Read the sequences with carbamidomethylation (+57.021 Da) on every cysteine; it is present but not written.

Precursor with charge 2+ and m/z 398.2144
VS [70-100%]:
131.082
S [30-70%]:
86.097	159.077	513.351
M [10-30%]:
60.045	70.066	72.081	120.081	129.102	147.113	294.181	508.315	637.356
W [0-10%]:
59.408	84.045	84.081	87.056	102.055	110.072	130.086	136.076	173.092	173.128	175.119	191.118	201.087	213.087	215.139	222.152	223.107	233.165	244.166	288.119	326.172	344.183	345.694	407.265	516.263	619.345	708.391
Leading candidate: unidentified

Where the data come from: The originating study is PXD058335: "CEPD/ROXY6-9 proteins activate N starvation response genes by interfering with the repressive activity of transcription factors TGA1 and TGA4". Taxonomy: Arabidopsis thaliana. Sample conditions: strain: Col-0; material: root; treatment: biotin 150 µM, 1 h; extract: streptavidin pull-down of biotinylated proteins. Digestion protease: trypsin. Instrument = Q Exactive HF. Fragment peaks have been charge-reduced to 1+ wherever their charge could be determined.